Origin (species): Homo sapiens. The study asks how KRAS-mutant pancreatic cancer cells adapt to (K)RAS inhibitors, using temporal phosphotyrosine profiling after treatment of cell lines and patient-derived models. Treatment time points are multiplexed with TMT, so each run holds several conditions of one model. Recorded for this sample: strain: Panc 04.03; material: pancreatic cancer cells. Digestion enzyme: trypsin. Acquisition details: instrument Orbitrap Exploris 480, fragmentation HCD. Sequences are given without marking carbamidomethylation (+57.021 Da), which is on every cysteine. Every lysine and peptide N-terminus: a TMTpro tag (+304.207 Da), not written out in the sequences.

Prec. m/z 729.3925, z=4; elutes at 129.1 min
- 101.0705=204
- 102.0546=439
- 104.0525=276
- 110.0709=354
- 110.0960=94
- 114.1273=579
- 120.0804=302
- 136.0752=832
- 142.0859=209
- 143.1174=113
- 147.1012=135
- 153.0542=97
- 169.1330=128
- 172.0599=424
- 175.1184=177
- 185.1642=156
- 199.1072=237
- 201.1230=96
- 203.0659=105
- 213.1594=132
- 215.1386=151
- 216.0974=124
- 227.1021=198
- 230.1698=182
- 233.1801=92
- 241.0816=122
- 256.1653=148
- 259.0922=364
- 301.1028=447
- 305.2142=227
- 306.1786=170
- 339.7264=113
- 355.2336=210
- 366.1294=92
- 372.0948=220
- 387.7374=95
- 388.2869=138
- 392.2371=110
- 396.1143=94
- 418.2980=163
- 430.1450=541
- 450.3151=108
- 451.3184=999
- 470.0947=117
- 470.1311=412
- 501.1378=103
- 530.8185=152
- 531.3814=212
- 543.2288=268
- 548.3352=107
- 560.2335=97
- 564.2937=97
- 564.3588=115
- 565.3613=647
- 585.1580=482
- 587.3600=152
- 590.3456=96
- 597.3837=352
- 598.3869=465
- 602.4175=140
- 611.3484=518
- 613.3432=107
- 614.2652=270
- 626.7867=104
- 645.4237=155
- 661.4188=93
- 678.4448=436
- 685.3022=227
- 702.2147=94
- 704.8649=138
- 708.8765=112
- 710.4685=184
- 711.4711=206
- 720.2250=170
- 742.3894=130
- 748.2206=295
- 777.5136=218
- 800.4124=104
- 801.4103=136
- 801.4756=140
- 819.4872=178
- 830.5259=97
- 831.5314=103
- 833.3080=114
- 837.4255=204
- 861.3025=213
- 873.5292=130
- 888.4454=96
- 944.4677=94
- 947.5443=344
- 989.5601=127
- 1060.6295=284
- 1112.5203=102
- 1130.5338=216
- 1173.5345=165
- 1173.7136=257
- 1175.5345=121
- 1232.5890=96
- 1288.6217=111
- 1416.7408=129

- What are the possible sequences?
  1. LINSSQLLY[+79.9663]QEYSDVVLNK (confidence 98%)

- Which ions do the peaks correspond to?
  451.32 = y1 | 136.08 = Y immonium | 565.36 = y2 | 102.05 = E immonium | 678.44 = y3 | 947.54 = b6 | 1060.63 = b7 | 1173.71 = b8 | 305.21 = tag ion | 777.51 = y4 | 531.38 = b2 | 355.23 = int(QLL) | 101.07 = Q immonium | 819.49 = b5 | 418.30 = b1 | 645.42 = b3 | 530.82 = y7-18^2 | 801.48 = b5-18 | 1416.74 = b9 | 339.73 = y3^2 | 548.34 = y2-17 | 501.14 = int(Y[+79.9663]QE) | 661.42 = y3-17 | 366.13 = int(YSD)

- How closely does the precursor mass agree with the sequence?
  The calculated m/z is 729.3919, so the error is +0.8 ppm.

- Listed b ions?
  b1, b2, b3, b5, b6, b7, b8 and b9.